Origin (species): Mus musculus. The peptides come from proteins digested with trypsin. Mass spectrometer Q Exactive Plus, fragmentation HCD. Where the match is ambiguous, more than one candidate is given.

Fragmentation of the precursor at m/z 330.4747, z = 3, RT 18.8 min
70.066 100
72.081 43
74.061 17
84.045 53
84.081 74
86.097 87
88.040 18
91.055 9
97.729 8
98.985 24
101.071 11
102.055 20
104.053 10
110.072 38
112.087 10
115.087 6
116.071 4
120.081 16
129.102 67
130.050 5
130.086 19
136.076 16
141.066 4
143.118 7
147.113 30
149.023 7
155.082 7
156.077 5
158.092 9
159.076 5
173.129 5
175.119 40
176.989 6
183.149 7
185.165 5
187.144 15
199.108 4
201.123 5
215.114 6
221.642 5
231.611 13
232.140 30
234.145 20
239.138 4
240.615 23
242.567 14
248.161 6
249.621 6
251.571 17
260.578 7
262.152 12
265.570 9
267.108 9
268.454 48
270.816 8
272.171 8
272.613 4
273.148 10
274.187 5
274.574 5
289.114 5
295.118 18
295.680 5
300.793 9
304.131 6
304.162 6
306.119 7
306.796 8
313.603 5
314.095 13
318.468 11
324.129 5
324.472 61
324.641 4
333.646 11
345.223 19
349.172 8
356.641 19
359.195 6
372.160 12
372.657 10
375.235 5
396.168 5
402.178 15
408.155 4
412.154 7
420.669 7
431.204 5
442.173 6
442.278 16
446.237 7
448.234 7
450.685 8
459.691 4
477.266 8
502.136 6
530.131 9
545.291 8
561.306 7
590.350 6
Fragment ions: 70.07 (imm P) | 86.10 (imm L/I) | 88.04 (imm D) | 110.07 (imm H) | 112.09 (imm R-17) | 158.09 (y1-17) | 159.08 (a2) | 175.12 (y1) | 215.11 (y2-17) | 221.64 (y4^2) | 232.14 (y2) | 265.57 (b5-18^2) | 268.45 (y7^3) | 274.57 (b5^2) | 306.12 (b3-18) | 306.80 (y8^3) | 314.10 (b6-18^2) | 324.13 (b3) | 324.47 (precursor-18^3) | 324.64 (y6-18^2) | 333.65 (y6^2) | 345.22 (y3) | 402.18 (y7^2) | 408.16 (b8^2) | 442.28 (y4) | 450.69 (y8-18^2) | 459.69 (y8^2) | 530.13 (b5-18)
Proposed peptide: ADHGEPIGR with a calcium ion in place of two protons (+37.947 Da) (unlocalised)
Estimated probability: 90%
Protein match: Heat shock protein HSP 90-beta (Hsp90ab1, P11499)
Protein positions: 169-177
Organism: Mus musculus
Measured neutral mass: 988.402 Da